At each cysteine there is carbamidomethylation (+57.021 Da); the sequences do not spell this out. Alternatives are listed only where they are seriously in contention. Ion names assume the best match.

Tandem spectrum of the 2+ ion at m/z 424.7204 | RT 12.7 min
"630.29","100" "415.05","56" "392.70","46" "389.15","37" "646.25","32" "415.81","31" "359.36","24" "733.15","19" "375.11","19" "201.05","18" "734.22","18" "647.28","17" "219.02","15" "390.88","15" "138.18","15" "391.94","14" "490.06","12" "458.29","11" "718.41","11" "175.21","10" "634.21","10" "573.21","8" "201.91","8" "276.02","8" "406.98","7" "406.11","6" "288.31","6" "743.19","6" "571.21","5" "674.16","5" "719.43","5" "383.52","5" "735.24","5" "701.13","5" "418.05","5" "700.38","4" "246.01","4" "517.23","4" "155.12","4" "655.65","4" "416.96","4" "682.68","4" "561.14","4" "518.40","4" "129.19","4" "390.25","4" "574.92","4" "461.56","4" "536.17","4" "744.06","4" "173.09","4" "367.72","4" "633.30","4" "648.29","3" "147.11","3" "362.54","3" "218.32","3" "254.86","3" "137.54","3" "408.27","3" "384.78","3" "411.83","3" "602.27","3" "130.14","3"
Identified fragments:
* 175.21 = y1
* 288.31 = y2
* 359.36 = y3
* 458.29 = y4
* 573.21 = y5
* 630.29 = y6
* 389.15 = y7++
* 219.02 = b2
* 276.02 = b3
* 390.88 = b4
* 490.06 = b5
* 561.14 = b6
* 674.16 = b7
* 201.05 = b2-H2O
Sequence: AM[Oxidation]GDVAIR
Assignment confidence: very strong, 99%
Calculated monoisotopic mass: 847.4222 Da; Precursor mass error: +4.8 ppm; Bond coverage: 7 of 7; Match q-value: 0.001; Neutral mass: 847.426 Da; Order not fixed by the main ion series: none

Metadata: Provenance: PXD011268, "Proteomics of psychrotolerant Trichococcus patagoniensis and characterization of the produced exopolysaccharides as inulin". The sample derives from Trichococcus patagoniensis. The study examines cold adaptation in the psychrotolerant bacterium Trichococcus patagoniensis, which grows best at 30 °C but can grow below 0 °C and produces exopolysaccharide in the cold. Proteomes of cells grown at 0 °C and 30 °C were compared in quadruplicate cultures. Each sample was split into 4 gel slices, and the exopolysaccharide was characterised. Sample conditions: strain: DSM 18806T; material: cells; treatment: growth at 30 °C; extract: French press lysate, in-gel tryptic digest; fraction: gel slice b. Digestion was done with trypsin. The measurements used LTQ Orbitrap as the mass spectrometer and CID for fragmentation. Fragment masses are of low resolution, good to about 0.5 m/z.